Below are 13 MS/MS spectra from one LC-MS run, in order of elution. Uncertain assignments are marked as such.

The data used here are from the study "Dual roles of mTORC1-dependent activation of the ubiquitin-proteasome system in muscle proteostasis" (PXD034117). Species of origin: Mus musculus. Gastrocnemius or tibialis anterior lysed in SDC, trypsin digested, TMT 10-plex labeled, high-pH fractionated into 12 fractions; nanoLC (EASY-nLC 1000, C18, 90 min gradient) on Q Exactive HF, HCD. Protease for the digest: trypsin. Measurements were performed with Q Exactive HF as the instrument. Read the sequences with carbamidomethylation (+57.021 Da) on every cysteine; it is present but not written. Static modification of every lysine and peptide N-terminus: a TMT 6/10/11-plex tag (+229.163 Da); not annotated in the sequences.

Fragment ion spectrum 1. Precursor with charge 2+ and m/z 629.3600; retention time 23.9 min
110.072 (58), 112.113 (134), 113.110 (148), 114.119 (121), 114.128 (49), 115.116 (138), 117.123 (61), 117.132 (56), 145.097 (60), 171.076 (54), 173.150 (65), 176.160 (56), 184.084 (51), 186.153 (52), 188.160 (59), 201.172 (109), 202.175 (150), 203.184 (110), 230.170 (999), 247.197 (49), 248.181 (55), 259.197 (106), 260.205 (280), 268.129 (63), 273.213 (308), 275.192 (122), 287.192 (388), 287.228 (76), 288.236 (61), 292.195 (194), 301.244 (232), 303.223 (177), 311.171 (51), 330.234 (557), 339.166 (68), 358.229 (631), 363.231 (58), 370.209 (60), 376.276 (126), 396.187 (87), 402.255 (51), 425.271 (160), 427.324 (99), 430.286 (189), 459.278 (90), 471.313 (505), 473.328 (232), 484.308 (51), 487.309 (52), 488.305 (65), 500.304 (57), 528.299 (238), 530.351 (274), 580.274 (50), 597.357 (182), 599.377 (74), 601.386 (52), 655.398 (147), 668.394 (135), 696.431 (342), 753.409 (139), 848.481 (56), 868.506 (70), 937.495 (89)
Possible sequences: unknown
Neutral mass: 1256.705 Da

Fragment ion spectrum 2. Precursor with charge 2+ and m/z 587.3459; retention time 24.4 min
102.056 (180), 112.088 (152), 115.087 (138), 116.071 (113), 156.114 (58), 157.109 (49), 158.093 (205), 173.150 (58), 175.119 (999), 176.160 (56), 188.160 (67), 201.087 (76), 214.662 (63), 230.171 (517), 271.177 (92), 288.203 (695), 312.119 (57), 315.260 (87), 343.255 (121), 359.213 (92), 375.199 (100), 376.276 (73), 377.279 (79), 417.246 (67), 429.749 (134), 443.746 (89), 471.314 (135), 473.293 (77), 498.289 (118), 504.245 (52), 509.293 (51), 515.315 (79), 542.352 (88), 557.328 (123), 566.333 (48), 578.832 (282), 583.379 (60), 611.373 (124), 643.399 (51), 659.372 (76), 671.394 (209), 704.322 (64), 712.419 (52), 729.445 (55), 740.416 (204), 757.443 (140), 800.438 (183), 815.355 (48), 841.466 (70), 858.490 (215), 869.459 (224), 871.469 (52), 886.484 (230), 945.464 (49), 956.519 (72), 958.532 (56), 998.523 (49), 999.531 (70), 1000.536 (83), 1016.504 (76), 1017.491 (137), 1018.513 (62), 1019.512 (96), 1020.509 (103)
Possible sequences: no peptide assigned
Neutral mass: 1172.677 Da

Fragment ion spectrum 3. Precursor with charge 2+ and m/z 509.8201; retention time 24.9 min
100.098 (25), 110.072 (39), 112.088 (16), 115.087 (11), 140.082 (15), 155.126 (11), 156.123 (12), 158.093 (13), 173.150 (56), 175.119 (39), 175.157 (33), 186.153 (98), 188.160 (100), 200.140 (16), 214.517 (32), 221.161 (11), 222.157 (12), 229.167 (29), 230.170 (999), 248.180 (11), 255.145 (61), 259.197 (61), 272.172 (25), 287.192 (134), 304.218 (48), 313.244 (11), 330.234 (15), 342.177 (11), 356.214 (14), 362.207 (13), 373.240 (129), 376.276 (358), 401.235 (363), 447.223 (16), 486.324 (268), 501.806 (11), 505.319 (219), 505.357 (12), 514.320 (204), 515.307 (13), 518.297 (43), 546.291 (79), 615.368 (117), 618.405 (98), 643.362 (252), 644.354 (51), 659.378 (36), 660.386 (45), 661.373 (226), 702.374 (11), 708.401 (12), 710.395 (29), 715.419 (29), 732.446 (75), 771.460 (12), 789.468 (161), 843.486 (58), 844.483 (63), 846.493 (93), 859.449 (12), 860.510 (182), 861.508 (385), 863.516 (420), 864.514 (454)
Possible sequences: no confident match
Neutral mass: 1017.626 Da

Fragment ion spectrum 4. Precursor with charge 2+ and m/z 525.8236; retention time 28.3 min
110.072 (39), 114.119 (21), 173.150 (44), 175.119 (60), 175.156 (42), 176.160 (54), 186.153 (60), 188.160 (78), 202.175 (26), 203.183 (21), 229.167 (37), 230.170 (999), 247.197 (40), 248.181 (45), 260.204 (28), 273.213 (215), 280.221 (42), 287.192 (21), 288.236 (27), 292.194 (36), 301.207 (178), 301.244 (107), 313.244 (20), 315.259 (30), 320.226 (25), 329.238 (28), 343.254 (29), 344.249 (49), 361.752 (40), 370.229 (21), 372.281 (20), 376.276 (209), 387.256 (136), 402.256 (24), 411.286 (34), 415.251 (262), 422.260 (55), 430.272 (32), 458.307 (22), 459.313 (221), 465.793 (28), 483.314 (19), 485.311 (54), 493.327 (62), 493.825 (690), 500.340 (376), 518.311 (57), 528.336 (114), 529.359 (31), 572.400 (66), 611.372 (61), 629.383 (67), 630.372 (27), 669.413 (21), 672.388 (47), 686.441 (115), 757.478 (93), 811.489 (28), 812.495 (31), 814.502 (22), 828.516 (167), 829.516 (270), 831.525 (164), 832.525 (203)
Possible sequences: unidentified
Neutral mass: 1049.633 Da

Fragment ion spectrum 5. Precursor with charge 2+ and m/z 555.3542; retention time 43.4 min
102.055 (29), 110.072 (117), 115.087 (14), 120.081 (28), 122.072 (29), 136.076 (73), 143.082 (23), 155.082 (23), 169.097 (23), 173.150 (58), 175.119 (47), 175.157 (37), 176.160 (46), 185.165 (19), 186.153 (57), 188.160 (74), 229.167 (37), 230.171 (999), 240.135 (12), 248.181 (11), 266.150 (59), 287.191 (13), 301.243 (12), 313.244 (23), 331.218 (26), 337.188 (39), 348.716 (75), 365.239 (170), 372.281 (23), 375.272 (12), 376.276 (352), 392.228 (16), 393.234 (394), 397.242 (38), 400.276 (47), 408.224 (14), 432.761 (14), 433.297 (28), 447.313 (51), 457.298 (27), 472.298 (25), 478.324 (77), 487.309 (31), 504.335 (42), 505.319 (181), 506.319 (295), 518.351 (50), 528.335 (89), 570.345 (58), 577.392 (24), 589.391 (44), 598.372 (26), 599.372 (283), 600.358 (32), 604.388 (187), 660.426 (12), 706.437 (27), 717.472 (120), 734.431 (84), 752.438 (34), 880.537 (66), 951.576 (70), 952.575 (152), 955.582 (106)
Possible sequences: not identified
Neutral mass: 1108.694 Da
Some peaks fit a peptide that may have been co-isolated: VAGAAPPAAAAAAAK [z=3] - y1 376.276 | b2 400.276 | y2 447.313 | b3 457.298 | y3 518.351 | b4 528.335 | y4 589.391 | b5 599.372 | y5 660.426

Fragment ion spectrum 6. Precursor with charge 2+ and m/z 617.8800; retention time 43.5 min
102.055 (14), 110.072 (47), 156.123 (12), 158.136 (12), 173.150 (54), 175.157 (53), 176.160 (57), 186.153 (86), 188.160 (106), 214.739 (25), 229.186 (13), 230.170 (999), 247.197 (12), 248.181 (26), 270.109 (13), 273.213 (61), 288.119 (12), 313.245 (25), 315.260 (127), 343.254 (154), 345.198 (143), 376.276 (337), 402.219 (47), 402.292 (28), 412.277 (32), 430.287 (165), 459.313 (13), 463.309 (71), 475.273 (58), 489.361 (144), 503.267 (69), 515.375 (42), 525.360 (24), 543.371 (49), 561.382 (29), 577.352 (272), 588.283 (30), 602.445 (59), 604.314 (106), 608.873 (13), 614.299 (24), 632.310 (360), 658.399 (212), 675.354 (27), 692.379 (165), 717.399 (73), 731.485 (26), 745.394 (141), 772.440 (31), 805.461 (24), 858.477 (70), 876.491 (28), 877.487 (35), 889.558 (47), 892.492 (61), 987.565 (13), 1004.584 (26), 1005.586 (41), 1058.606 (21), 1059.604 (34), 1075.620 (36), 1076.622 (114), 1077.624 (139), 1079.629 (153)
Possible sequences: no peptide assigned
Neutral mass: 1233.745 Da

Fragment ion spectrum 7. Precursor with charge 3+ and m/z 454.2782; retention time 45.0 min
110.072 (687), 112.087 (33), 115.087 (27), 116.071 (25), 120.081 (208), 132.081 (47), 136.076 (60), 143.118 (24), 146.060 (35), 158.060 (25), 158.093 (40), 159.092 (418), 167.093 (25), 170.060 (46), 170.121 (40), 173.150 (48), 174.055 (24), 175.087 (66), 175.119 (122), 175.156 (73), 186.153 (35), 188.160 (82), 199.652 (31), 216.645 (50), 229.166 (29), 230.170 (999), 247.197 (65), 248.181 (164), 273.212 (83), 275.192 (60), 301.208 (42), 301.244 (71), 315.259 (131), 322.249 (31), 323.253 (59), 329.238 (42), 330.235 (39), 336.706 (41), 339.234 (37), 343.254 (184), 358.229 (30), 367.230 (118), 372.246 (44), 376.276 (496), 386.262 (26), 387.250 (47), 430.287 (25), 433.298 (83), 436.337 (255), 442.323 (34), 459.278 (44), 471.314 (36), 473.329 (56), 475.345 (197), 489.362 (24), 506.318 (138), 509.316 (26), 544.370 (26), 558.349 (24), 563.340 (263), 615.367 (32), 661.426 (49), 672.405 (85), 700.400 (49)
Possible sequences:
* IYGHWVK (70%)
* LYGHWVK (10%)
Neutral mass: 1359.813 Da
Peak identities for the first candidate: immonium H 110.072 | immonium Y 136.076 | immonium W 159.092 | tag ion 230.170 | a1 315.259 | b1 343.254 | y1 376.276 | y2 475.345 | b2 506.318 | b3 563.340 | y3 661.426 | a4 672.405 | b4 700.400

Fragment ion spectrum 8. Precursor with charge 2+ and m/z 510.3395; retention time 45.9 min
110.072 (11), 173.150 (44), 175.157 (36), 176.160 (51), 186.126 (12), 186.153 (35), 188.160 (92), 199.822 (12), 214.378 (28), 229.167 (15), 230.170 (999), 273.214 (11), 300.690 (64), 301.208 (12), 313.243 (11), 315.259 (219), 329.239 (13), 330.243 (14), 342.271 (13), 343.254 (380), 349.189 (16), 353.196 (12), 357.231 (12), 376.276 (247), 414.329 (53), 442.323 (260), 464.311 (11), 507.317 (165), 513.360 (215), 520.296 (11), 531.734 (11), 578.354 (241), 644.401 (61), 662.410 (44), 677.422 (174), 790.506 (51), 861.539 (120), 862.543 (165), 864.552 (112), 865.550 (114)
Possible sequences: none found
Neutral mass: 1018.664 Da

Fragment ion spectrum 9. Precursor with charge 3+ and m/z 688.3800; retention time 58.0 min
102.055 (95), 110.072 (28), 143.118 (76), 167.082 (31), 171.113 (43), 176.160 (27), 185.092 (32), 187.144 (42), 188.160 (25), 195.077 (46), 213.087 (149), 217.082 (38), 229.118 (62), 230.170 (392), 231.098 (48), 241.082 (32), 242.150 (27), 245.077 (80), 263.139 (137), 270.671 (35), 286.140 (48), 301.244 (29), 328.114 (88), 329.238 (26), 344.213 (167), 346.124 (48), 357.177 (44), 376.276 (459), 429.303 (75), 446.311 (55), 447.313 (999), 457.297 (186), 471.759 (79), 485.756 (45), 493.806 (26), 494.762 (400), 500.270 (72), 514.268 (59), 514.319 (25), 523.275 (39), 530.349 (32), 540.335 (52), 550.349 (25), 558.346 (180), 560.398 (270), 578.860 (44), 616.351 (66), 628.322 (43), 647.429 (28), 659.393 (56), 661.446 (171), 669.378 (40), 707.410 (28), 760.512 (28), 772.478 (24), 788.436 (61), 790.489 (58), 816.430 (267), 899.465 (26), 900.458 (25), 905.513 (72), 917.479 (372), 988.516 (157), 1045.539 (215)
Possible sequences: no reliable match
Neutral mass: 2062.118 Da

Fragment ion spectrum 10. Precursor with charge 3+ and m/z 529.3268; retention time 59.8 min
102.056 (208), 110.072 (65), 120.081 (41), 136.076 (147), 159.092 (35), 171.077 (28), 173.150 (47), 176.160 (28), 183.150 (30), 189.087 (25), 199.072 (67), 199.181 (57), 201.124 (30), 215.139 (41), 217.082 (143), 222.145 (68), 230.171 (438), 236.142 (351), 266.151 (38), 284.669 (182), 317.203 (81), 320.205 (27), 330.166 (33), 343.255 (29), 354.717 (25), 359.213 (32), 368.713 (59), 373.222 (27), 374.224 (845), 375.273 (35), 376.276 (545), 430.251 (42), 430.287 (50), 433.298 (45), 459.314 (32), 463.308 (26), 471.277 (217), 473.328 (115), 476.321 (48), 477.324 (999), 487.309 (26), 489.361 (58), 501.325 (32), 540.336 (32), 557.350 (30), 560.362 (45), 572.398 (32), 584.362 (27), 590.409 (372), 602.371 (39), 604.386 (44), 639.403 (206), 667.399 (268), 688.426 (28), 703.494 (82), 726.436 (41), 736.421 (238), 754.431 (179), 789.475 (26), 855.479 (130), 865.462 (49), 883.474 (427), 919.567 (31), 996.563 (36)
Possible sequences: unknown
Neutral mass: 1584.959 Da

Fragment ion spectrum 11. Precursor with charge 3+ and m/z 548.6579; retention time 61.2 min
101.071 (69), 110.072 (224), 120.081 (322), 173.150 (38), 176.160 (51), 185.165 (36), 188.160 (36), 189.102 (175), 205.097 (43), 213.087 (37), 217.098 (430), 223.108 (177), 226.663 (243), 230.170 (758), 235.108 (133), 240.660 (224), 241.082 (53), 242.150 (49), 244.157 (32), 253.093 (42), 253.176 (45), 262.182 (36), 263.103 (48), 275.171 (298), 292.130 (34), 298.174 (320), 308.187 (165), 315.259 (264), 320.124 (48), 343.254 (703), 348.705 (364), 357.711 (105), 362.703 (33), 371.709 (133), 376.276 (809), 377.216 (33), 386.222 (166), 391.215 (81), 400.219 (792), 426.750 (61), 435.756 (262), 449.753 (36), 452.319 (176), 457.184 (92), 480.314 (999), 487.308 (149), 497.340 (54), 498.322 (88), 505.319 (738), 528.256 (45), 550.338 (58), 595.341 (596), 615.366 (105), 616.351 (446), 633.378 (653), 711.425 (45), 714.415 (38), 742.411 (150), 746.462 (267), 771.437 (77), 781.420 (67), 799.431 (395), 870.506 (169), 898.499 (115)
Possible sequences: no peptide assigned
Neutral mass: 1642.952 Da

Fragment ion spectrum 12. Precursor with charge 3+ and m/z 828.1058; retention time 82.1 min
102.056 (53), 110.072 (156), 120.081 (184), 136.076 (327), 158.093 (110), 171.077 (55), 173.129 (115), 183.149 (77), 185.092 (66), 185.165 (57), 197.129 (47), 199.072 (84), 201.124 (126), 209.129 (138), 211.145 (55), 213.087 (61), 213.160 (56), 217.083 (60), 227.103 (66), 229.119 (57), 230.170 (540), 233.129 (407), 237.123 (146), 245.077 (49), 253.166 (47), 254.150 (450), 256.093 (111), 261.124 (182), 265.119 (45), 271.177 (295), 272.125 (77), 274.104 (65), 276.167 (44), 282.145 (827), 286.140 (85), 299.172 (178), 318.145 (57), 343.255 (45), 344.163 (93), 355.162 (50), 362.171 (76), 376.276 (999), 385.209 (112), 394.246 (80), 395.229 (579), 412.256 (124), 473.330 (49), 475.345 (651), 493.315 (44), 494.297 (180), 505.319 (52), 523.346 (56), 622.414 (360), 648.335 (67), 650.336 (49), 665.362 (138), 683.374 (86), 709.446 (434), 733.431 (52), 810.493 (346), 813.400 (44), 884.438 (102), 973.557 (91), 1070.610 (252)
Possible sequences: no peptide assigned
Neutral mass: 2481.296 Da

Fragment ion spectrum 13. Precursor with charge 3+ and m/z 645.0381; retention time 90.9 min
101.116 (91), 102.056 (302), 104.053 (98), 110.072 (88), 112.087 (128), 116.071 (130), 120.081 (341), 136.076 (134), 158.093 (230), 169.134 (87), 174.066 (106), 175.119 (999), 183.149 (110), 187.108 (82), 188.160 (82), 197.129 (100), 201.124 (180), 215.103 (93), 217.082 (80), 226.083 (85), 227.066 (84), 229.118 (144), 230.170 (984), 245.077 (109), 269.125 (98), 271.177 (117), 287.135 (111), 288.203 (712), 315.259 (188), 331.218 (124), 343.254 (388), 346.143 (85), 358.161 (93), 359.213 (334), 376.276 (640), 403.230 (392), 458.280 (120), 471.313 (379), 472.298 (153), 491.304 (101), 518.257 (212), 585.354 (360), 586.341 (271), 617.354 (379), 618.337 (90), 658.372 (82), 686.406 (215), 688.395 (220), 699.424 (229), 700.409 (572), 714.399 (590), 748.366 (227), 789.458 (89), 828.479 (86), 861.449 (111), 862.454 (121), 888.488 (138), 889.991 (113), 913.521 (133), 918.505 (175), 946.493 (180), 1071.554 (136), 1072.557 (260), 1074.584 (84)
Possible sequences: no peptide assigned
Neutral mass: 1932.092 Da
Some peaks fit a peptide that may have been co-isolated: LQNEIEDLMVDVER [z=3] - y1 175.119 | y3 403.230 | b2 471.313 | y4 518.257 | b3 585.354 | b4 714.399 | y6 748.366 | y7 861.449 | b7 1071.554